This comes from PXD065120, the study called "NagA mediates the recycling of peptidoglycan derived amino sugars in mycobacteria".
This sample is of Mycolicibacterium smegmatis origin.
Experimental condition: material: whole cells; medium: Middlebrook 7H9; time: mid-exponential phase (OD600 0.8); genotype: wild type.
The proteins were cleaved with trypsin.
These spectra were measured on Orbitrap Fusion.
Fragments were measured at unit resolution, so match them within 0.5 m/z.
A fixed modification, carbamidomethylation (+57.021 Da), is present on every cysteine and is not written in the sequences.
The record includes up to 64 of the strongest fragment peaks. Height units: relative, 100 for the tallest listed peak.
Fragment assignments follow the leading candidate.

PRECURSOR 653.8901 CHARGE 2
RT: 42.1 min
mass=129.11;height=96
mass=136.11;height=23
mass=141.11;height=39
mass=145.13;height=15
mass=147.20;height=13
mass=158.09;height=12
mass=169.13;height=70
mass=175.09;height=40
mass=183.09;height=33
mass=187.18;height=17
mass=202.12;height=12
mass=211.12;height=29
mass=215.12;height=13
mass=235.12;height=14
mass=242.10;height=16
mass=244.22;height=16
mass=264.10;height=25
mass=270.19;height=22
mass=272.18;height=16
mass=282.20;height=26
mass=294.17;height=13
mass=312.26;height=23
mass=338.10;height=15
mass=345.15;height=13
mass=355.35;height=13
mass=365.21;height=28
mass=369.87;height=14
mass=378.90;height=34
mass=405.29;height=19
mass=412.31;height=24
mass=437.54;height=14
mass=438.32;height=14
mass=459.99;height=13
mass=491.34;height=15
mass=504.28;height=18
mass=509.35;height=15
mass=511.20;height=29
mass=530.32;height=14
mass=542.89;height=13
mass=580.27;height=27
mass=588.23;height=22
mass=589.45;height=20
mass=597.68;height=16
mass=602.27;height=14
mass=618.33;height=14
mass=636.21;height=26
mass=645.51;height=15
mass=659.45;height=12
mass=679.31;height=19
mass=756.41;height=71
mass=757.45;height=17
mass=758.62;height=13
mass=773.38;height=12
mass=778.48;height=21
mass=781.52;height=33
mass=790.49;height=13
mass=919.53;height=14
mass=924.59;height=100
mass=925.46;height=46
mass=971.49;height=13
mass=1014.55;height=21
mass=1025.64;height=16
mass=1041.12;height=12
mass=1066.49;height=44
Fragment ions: [(129.11, "y1-H2O"), (141.11, "a2"), (147.20, "y1"), (169.13, "b2"), (264.10, "b3-H2O"), (282.20, "b3"), (345.15, "y3"), (365.21, "b4-H2O"), (378.90, "y8++"), (659.45, "y7"), (756.41, "y8"), (757.45, "y8 isotope"), (924.59, "y10"), (925.46, "y10 isotope"), (1025.64, "y11")]
Possible identities:
  APLTPAPATAAVVK: almost certain
Mods: none
Calculated monoisotopic mass: 1305.7656 Da
Explained intensity: 40%
Protein: Histidine ammonia-lyase (hutH, A0QRN7)
Location: 458-471
Taxon: Mycolicibacterium smegmatis
Observed mass: 1305.766 Da
Residues the ladder does not order: A1-P2, P5-A6, A8-A11